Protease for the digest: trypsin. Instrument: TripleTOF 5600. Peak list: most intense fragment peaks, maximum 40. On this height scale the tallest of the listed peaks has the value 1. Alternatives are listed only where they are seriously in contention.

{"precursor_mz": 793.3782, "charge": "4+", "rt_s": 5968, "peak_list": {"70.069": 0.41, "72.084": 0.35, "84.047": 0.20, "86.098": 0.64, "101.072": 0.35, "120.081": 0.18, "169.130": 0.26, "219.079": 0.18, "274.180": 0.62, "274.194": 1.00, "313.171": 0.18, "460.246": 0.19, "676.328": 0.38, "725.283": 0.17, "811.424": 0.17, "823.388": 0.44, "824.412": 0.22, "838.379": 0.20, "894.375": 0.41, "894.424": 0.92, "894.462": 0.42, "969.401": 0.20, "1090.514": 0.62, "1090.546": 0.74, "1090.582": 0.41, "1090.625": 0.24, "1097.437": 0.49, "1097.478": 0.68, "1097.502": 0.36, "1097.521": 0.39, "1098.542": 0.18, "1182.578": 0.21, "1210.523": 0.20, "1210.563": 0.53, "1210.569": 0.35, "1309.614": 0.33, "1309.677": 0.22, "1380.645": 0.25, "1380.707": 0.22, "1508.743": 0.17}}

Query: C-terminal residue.
R = arginine.

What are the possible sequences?
DMVQNHIMQIVAQLAMEQPVAFTDADVR
P(correct): 99%
Also possible: n/a

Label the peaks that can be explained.
274.194,y2+
894.424,y8+
1090.546,y10+
1097.478,b9+
86.098,L/I immonium
823.388,y7+
676.328,y6+
72.084,V immonium
101.072,Q immonium
1210.569,b10+
1309.614,b11+
1380.707,b12+
1182.578,a10+
838.379,b7+
969.401,b8+
460.246,y4+
120.081,F immonium
219.079,a2+
1508.743,b13+
725.283,b6+
811.424,b14++

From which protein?
Glucose-6-phosphate 1-dehydrogenase (zwf, A5VMD0, Limosilactobacillus reuteri), residues 237 to 264.

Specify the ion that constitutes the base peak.
The peak at m/z 274.194 is y2+: the last 2 residues (VR), charge 1+.

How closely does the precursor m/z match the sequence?
The error is -16.4 ppm relative to the theoretical m/z of 793.3912.

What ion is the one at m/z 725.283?
m/z 725.283 represents b6+, namely the first 6 residues (DMVQNH), charge 1+.